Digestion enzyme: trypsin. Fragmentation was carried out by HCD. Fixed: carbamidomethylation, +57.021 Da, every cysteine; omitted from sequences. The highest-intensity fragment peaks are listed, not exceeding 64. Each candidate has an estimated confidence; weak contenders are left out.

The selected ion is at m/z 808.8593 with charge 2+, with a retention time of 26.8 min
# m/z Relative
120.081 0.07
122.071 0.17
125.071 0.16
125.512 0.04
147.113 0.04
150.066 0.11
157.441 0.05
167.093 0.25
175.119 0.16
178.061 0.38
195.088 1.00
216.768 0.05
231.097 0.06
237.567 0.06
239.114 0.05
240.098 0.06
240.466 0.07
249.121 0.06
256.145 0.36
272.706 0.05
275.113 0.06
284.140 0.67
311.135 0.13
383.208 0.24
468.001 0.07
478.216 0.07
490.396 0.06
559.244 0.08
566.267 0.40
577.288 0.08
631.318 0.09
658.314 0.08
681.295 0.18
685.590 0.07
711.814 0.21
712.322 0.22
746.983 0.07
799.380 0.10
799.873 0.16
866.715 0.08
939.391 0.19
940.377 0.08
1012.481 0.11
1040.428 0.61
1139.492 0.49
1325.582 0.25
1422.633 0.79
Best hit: GHPWVTEEDYNNR - firm, 99%
Formula: C70H97N21O24; Mass error: +1.6 ppm; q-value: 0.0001
Labelled peaks:
mz,ion
175.119,y(1)
566.267,y(4)
681.295,y(5)
939.391,y(7)
1040.428,y(8)
1139.492,y(9)
1325.582,y(10)
1422.633,y(11)
711.814,y(11)++
195.088,b(2)
478.216,b(4)
577.288,b(5)
167.093,a(2)
231.097,TE internal
256.145,PW-CO internal
284.140,PW internal
383.208,PWV internal
712.322,y(11)++ 13C